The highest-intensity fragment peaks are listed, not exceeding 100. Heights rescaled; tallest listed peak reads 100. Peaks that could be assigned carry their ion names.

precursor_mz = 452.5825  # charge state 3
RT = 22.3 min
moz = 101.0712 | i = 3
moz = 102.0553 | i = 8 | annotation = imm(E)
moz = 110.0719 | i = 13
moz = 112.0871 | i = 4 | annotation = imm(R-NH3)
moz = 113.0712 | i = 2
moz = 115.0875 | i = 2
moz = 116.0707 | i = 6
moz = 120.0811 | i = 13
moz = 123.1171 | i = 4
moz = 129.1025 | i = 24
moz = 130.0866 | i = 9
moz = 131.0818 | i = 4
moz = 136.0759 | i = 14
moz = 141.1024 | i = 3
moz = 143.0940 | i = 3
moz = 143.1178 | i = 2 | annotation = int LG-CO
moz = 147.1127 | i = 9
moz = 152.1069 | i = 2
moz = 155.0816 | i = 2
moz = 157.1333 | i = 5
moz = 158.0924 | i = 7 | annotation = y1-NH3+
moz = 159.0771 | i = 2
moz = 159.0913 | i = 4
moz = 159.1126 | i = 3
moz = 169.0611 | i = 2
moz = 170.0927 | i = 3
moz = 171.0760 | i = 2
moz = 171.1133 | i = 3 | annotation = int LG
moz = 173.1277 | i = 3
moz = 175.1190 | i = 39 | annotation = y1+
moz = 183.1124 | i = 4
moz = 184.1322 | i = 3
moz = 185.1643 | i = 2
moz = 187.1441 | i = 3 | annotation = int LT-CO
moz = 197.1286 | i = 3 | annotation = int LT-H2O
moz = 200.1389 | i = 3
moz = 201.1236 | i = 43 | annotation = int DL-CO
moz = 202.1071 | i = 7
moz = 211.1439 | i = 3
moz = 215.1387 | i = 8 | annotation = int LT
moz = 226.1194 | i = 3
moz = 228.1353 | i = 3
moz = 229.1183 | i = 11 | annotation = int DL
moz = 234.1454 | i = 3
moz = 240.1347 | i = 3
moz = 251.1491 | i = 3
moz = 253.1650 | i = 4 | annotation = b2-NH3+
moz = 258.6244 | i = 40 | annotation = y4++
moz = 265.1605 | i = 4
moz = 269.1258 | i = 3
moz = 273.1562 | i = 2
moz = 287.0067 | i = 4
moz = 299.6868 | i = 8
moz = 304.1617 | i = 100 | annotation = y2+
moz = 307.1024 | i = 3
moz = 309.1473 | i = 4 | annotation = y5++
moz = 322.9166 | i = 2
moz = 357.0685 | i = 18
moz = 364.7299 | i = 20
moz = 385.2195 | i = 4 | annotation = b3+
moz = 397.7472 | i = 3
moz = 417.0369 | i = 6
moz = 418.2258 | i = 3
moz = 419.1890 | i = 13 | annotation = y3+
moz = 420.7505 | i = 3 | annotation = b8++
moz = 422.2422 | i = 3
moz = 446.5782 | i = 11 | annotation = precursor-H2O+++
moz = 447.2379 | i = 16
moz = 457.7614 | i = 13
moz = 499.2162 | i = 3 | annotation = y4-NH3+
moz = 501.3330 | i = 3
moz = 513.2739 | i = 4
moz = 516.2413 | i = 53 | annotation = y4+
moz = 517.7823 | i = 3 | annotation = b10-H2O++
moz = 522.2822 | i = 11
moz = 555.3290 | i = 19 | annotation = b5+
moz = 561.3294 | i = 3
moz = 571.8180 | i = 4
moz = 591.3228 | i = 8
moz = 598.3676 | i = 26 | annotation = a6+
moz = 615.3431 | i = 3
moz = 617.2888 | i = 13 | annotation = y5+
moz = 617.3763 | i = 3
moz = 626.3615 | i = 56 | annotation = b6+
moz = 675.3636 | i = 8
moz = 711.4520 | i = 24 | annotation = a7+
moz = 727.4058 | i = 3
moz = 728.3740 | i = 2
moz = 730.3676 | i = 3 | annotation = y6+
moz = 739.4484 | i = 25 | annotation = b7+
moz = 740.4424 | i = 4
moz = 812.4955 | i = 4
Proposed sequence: LRDLGALTPDER
Confidence in the match: very high, 99%
Molecular formula: C57H98N18O20 | Mass error: +3.8 ppm | Share of listed intensity explained: 61% | Backbone bonds with an ion: 8 of 11 | Protein match: Putative ATP-dependent RNA helicase DHX57 (DHX57, Q6P158) | Neutral mass: 1354.726 Da | Order not fixed by the main ion series: L1-D3, L4-G5

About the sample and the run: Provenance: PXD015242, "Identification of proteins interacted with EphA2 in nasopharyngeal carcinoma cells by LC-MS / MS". Organism(s): Homo sapiens. Experimental condition: strain: 5-8F nasopharyngeal carcinoma cell line; material: cell lysate; health: nasopharyngeal carcinoma; extract: anti-EphA2 co-immunoprecipitate, SDS-PAGE in-gel tryptic digest. Proteolysis: trypsin. Fragmentation by HCD; spectra measured on Q Exactive.